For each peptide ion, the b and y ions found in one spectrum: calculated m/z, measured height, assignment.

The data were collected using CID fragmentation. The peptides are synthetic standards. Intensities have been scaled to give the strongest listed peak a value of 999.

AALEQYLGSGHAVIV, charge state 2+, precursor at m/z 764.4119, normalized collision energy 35
231.1703;71 "y2", 256.1656;5 "b3", 330.2387;3 "y3", 370.2085;1 "y8++", 385.2082;12 "b4", 401.2758;6 "y4", 508.2822;1 "y10++", 513.2667;17 "b5", 538.3348;9 "y5", 564.2776;35 "b11++",
572.3115;3 "y11++", 595.3562;29 "y6", 599.7962;188 "b12++", 636.8328;38 "y12++", 649.3304;743 "b13++", 676.3301;42 "b6", 682.3882;33 "y7", 693.3748;24 "y13++", 705.8724;999 "b14++", 739.4097;111 "y8",
789.4141;80 "b7", 846.4356;33 "b8", 852.4938;47 "y9", 933.4677;21 "b9", 990.4891;9 "b10", 1015.5571;38 "y10", 1127.5480;22 "b11", 1143.6157;19 "y11", 1198.5851;34 "b12", 1272.6583;10 "y12",
1297.6536;456 "b13", 1385.7423;1 "y13", 1410.7375;5 "b14"

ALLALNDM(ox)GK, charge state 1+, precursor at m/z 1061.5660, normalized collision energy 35
298.2125;17 "b3", 351.1697;385 "y3", 369.2496;196 "b4", 466.1966;425 "y4", 482.3337;260 "b5", 580.2396;813 "y5", 596.3766;127 "b6", 693.3236;999 "y6", 711.4036;586 "b7", 764.3607;897 "y7",
858.4390;184 "b8", 877.4448;685 "y8", 915.4604;114 "b9", 990.5289;23 "y9"

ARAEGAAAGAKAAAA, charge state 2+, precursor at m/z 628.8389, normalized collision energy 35
228.1455;24 "b2", 280.1635;6 "y7++", 299.1826;28 "b3", 303.1663;26 "y4", 349.6826;6 "b8++", 351.2007;7 "y9++", 378.1934;29 "b9++", 428.2252;225 "b4", 431.2613;83 "y5", 477.7594;185 "b11++",
479.7513;44 "y12++", 485.2467;28 "b5", 502.2984;59 "y6", 513.2780;993 "b12++", 515.2698;21 "y13++", 548.7965;999 "b13++", 556.2838;296 "b6", 559.3198;95 "y7", 584.3151;856 "b14++", 698.3580;531 "b8",
701.3940;15 "y9", 755.3795;298 "b9", 772.4312;41 "y10", 826.4166;833 "b10", 829.4526;102 "y11", 954.5115;206 "b11", 1025.5487;12 "b12", 1029.5323;39 "y13", 1096.5858;16 "b13"

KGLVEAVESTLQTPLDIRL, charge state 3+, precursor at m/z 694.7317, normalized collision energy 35
264.1630;5 "b5++", 288.2030;234 "y2", 299.2078;2 "b3", 315.2027;1 "y5++", 349.2158;10 "b7++", 363.7291;210 "y6++", 398.2762;33 "b4", 401.2871;520 "y3", 414.2529;111 "y7++", 457.2531;5 "b9++",
478.2822;41 "y8++", 507.7769;52 "b10++", 516.3140;100 "y4", 527.3188;26 "b5", 534.8242;40 "y9++", 564.3190;207 "b11++", 585.3481;8 "y10++", 598.3559;31 "b6", 628.3483;365 "b12++", 628.8641;365 "y11++",
629.3981;206 "y5", 678.8721;546 "b13++", 697.4243;26 "b7", 726.4509;999 "y6", 727.3985;427 "b14++", 778.4381;3 "y14++", 783.9405;75 "b15++", 826.4669;77 "b8", 827.4985;409 "y7", 841.4540;205 "b16++",
892.4937;5 "y16++", 897.9960;653 "b17++", 913.4989;42 "b9", 955.5571;311 "y8", 976.0466;68 "b18++", 1014.5466;196 "b10", 1068.6411;17 "y9", 1127.6306;162 "b11", 1169.6888;3 "y10", 1255.6892;75 "b12",
1256.7208;39 "y11", 1356.7369;51 "b13", 1385.7634;1 "y12", 1681.9006;1 "b16"

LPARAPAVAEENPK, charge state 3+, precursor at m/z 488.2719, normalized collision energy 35
147.1128;4 "y1", 211.1441;38 "b2", 244.1292;98 "y4++", 244.1656;98 "y2", 255.1634;9 "b5++", 303.6897;42 "b6++", 308.6505;16 "y5++", 339.2083;189 "b7++", 344.1690;282 "y6++", 358.2085;91 "y3",
388.7425;677 "b8++", 393.7032;220 "y7++", 424.2610;267 "b9++", 429.2218;6 "y8++", 438.2823;24 "b4", 477.7482;27 "y9++", 509.3195;33 "b5", 513.2667;12 "y10++", 553.3036;46 "b11++", 591.3173;39 "y11++",
610.3251;33 "b12++", 616.2937;542 "y5", 626.8359;475 "y12++", 658.8515;8 "b13++", 675.3622;878 "y13++", 677.4093;360 "b7", 687.3308;999 "y6", 776.4777;273 "b8", 786.3992;109 "y7", 847.5148;34 "b9",
857.4363;23 "y8", 954.4891;3 "y9", 976.5574;1 "b10", 1025.5262;1 "y10", 1181.6273;1 "y11"

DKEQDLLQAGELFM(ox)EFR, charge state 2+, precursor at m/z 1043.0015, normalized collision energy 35
322.1874;82 "y2", 373.1718;63 "b3", 451.2299;129 "y3", 501.2303;115 "b4", 521.2642;23 "b9++", 558.2631;58 "y9++", 598.2654;252 "y4", 614.2962;96 "b11++", 616.2573;234 "b5", 622.2924;25 "y10++",
678.8345;46 "y11++", 729.3414;190 "b6", 735.3765;45 "y12++", 744.3724;34 "b13++", 745.3338;313 "y5", 792.8900;99 "y13++", 842.4254;446 "b7", 856.9193;83 "y14++", 858.4178;546 "y6", 882.4114;137 "b15++",
921.4406;134 "y15++", 970.4840;421 "b8", 985.4880;741 "y16++", 987.4604;362 "y7", 1098.5426;94 "b10", 1115.5190;999 "y9", 1227.5852;273 "b11", 1243.5776;957 "y10", 1340.6692;125 "b12", 1356.6616;556 "y11",
1469.7457;639 "y12", 1487.7377;251 "b13", 1584.7727;126 "y13", 1634.7731;45 "b14", 1712.8312;133 "y14", 1763.8157;71 "b15", 1841.8738;172 "y15", 1910.8840;184 "b16"

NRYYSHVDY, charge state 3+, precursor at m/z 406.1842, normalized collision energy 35
136.0793;149 "b2++", 182.0812;174 "y1", 217.6110;12 "b3++", 267.1214;2 "y4++", 271.1513;175 "b2", 297.1081;20 "y2", 299.1426;31 "b4++", 310.6374;8 "y5++", 342.6586;11 "b5++", 392.1690;93 "y6++",
396.1765;5 "y3", 411.1881;12 "b6++", 434.2146;34 "b3", 460.7223;49 "b7++", 473.7007;15 "y7++", 518.2358;999 "b8++", 533.2354;6 "y4", 597.2780;6 "b4", 620.2675;54 "y5", 684.3100;4 "b5",
783.3308;9 "y6", 821.3689;1 "b6", 946.3941;1 "y7"

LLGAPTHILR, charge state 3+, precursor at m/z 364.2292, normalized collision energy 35
175.1190;5 "y1", 201.1472;1 "y3++", 227.1754;140 "b2", 269.6766;6 "y4++", 284.1969;3 "b3", 288.2030;4 "y2", 320.2005;2 "y5++", 345.7003;1 "b7++", 355.2340;9 "b4", 368.7269;29 "y6++",
401.2871;5 "y3", 402.2423;1 "b8++", 404.2454;8 "y7++", 432.7561;999 "y8++", 452.2867;1 "b5", 458.7844;1 "b9++", 489.2982;90 "y9++", 538.3460;4 "y4", 553.3344;1 "b6", 639.3937;1 "y5",
690.3933;1 "b7", 736.4464;3 "y6", 803.4774;1 "b8"

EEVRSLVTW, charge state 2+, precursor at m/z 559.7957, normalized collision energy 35
205.0972;357 "y1", 259.0925;21 "b2", 301.1506;1 "b5++", 306.1448;999 "y2", 358.1609;9 "b3", 381.2189;1 "y6++", 405.2133;118 "y3", 407.2269;6 "b7++", 430.7531;5 "y7++", 457.7507;60 "b8++",
495.2744;2 "y8++", 514.2620;41 "b4", 518.2973;15 "y4", 601.2940;11 "b5", 605.3293;37 "y5", 714.3781;133 "b6", 761.4304;50 "y6", 813.4465;671 "b7", 860.4988;44 "y7", 914.4942;441 "b8",
989.5414;1 "y8"

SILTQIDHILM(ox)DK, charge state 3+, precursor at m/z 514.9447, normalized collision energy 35
147.1128;1 "y1", 201.1234;73 "b2", 205.0912;1 "y3++", 261.6332;1 "y4++", 262.1397;1 "y2", 314.2074;14 "b3", 318.1753;1 "y5++", 386.7047;5 "y6++", 409.1751;2 "y3", 415.2551;6 "b4",
444.2182;6 "y7++", 500.7602;9 "y8++", 522.2592;2 "y4", 543.3137;4 "b5", 564.7896;22 "y9++", 615.3134;136 "y10++", 635.3433;4 "y5", 641.3472;1 "b11++", 656.3978;2 "b6", 671.8554;999 "y11++",
698.8607;2 "b12++", 728.3974;3 "y12++", 771.4247;2 "b7", 772.4022;2 "y6", 887.4291;1 "y7", 1000.5132;1 "y8", 1021.5677;1 "b9", 1128.5718;1 "y9"